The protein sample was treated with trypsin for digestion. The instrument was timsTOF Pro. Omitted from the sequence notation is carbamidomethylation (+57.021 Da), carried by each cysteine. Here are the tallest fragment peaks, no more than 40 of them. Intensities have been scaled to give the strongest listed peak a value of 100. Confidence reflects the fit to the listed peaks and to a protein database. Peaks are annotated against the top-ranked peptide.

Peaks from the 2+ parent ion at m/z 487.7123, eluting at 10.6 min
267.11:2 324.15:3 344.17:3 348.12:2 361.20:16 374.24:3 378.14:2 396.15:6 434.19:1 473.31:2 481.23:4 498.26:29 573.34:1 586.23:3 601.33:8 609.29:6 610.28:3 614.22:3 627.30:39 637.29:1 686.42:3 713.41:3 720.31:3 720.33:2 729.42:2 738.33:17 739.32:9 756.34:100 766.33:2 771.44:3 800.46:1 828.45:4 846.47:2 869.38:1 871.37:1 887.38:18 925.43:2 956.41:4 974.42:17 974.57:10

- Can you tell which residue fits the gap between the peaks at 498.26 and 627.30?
  Observed difference: 129.04. Matching residue: glutamate (E). Residue mass: 129.04.

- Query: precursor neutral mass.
  973.410 Da; that is (m/z − 1.00728) times 2.

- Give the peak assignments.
  361.20 → y2
498.26 → y3
627.30 → y4
756.34 → y5
887.38 → y6
348.12 → b3
614.22 → b5
344.17 → y2-NH3
481.23 → y3-NH3
609.29 → y4-H2O
610.28 → y4-NH3
738.33 → y5-H2O
739.32 → y5-NH3
869.38 → y6-H2O
586.23 → a5
974.42 → parent
267.11 → int EH
378.14 → int EEH-H2O
396.15 → int EEH

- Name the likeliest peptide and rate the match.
  SMEEHWR (prob. 0.99)
Further peaks fit a co-eluting peptide: RTTLELGGK, charge 2, m/z 487.79; its peaks: y4 374.24, b5 601.33, b7 771.44, b8 828.45